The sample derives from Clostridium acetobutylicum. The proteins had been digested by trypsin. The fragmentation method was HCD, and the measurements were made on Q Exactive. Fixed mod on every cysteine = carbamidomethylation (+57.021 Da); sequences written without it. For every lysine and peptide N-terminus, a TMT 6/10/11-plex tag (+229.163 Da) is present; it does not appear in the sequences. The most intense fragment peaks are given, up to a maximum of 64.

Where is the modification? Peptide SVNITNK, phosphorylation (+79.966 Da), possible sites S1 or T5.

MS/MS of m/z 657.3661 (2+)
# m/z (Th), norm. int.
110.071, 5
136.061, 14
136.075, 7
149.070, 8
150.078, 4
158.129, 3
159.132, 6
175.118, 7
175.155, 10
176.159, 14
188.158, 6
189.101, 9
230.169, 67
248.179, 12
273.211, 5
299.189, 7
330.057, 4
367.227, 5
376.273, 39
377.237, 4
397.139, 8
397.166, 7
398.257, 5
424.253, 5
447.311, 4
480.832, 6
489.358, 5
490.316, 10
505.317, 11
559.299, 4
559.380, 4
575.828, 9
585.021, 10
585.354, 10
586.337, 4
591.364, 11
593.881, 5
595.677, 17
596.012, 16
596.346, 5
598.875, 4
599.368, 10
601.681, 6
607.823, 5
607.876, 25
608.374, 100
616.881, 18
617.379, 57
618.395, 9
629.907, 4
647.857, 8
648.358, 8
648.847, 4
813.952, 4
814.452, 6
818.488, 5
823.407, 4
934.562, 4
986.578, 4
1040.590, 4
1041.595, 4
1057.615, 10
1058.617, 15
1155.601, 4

Site: S1. Peptide: S(+79.97)VNITNK. The modification must be on S1, not on T5, to fit b1 at 397.166, y3 at 591.364 and y5 at 818.488.

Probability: 99%
Marked peaks: 230.169 = intact tag; 376.273 = y1; 397.166 = b1; 398.257 = b2-H3PO4; 490.316 = y2; 591.364 = y3; 608.374 = prec-H3PO4++; 648.358 = prec-H2O++; 648.847 = prec-NH3++; 818.488 = y5